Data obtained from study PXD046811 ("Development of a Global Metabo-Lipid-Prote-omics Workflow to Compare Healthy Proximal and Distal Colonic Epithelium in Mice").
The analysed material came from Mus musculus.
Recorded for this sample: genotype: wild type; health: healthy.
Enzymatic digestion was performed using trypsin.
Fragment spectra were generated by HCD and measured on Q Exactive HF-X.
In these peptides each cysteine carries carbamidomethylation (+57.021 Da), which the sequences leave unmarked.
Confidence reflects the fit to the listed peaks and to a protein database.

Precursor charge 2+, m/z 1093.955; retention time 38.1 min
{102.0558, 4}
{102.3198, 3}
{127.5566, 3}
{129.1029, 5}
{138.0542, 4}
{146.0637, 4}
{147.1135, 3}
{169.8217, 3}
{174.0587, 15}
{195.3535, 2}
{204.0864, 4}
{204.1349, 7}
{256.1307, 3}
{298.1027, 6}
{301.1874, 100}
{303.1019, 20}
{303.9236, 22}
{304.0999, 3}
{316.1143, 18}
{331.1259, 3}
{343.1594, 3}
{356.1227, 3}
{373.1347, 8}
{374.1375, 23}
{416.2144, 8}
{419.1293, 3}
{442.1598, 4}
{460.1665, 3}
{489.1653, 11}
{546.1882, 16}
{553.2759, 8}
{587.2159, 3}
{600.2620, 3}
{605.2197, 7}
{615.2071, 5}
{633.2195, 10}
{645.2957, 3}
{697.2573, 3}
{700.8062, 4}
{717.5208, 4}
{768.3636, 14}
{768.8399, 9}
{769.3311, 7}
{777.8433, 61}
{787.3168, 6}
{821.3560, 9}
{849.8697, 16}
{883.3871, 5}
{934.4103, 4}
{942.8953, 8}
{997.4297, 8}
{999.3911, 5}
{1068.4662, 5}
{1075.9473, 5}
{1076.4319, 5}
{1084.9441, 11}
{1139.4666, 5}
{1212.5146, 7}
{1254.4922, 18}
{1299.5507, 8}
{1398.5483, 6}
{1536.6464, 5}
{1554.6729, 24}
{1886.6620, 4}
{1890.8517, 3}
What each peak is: {"147.1135": "y1 +K", "204.1349": "y2 +G", "301.1874": "y3 +P", "416.2144": "y4 +D", "553.2759": "y5 +H", "768.3636": "y7 +SQ", "883.3871": "y8 +D", "997.4297": "y9 +N", "1068.4662": "y10 +A", "1212.5146": "y12 +GS", "1299.5507": "y13 +S", "700.8062": "y14 2+ +T", "1554.6729": "y16 +PG", "777.8433": "y16 2+", "821.3560": "y17 2+ +S", "849.8697": "y18 2+ +G", "304.0999": "b2 +(carb)-ME", "546.1882": "b5 +ANG", "633.2195": "b6 +S", "787.3168": "b8 +PG", "129.1029": "y1-H2O", "1536.6464": "y16-H2O", "768.8399": "y16-H2O 2+", "769.3311": "y16-NH3 2+", "615.2071": "b6-H2O", "1084.9441": "parent-H2O 2+", "256.1307": "internal PGT", "331.1259": "internal DSQ", "343.1594": "internal SPGT", "102.0558": "imm(E)"}
Rank 1: (carb)-MEANGSPGTSGSANDSQHDPGK
Estimated probability: 0.90
PTMs: carbamylation on the N-terminus
Formula: C84H131N29O38S
Theoretical neutral mass: 2185.8931 Da
Bond coverage: 16 of 21
Precursor neutral mass: 2185.895 Da